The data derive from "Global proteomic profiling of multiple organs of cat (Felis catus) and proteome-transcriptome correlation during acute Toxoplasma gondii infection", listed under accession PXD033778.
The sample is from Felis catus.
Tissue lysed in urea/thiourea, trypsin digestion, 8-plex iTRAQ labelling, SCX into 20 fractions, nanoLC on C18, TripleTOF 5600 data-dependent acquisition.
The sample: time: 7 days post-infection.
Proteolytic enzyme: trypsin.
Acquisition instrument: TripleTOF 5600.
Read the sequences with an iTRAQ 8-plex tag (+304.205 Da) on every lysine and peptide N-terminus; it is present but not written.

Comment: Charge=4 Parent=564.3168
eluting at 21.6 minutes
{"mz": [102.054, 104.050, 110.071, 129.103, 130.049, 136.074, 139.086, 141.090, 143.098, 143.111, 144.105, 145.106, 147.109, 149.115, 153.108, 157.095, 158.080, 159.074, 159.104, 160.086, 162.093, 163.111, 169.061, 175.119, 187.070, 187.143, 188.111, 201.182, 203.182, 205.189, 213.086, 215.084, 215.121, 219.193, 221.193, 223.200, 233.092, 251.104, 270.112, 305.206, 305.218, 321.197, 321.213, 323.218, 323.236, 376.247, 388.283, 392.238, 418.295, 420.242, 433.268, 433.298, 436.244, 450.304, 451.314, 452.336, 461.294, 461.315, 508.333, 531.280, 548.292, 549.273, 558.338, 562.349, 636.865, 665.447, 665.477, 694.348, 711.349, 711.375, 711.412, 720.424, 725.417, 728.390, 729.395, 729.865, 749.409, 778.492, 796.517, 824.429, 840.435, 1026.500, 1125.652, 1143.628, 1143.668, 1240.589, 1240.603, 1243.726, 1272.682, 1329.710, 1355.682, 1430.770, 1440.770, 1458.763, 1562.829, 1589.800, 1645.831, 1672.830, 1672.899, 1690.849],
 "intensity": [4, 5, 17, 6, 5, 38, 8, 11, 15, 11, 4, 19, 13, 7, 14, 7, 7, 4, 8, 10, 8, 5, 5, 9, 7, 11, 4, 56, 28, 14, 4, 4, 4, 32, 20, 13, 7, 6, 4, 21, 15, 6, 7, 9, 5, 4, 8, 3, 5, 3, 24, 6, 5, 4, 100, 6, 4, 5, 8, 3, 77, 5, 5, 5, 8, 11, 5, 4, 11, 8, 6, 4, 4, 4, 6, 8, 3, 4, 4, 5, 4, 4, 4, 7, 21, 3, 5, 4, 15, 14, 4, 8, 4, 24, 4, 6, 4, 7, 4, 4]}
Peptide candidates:
- QDYKEGEMTLK: very strong
Modifications: only the fixed ones; Calculated mass: 2253.2443 Da; Precursor mass error: -2.7 ppm; Share of listed intensity explained: 38%; Cleavages seen: 10 of 10; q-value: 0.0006; Protein match: Proteasome subunit alpha type (PSMA4, A0ABI7XE94); Measured neutral mass: 2253.238 Da; Residues the ladder does not order: none
Peaks accounted for: y1 (451.31), y3 (665.45), b1 (433.27), b2 (548.29), b3 (711.35), b4 (1143.67), b5 (1272.68), b5++ (636.87), b6 (1329.71), b7 (1458.76), b8 (1589.80), b9 (1690.85), y4-H2O (778.49), b2-NH3 (531.28), b3-NH3 (694.35), b4-H2O (1125.65), b7-H2O (1440.77), b9-H2O (1672.83), a7 (1430.77), internal DYKE (840.44), immonium E (102.05), immonium M (104.05), immonium Y (136.07)